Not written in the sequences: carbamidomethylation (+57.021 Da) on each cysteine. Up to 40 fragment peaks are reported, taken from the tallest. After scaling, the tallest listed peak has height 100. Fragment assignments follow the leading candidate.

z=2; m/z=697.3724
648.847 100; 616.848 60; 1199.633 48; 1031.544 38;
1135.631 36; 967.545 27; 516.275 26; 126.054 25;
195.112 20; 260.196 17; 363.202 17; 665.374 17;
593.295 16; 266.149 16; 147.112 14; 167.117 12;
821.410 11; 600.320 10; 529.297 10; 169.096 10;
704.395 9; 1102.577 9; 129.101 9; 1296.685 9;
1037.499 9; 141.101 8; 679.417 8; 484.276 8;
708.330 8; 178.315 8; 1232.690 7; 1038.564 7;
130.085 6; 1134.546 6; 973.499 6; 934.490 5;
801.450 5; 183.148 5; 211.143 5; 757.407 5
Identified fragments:
y1	147.112
y2	260.196
y5	593.295
y7	821.410
y8	934.490
y9	1031.544
y9(2+)	516.275
y10	1102.577
y11	1199.633
y11(2+)	600.320
y12	1296.685
y12(2+)	648.847
b2	195.112
b4	363.202
b8	801.450
b11	1134.546
y1-H2O	129.101
y1-NH3	130.085
y5-CH4SO	529.297
y7-CH4SO	757.407
y9-CH4SO	967.545
y9-CH4SO(2+)	484.276
y11-CH4SO	1135.631
y12-CH4SO	1232.690
y12-CH4SO(2+)	616.848
a2	167.117
precursor-CH4SO(2+)	665.374
internal PA-CO	141.101
internal PA	169.096
internal PL-CO	183.148
internal PL	211.143
internal PPA	266.149
Best hit: PPPAPLLDM(+15.99)GELK - firm
PTMs: oxidation on M9; Molecular formula: C63H104N14O19S; Matched intensity: 88%; Bond coverage: 9 of 12; Peptide ends: one end was not made by the enzyme; Order taken from the database: L7-D8, M9-E11

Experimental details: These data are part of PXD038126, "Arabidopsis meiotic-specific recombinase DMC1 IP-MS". Derived from Arabidopsis thaliana. Recorded for this sample: treatment: anti-FLAG immunoprecipitation. Proteins were digested with trypsin. Acquisition details: instrument Orbitrap Fusion Lumos, fragmentation HCD.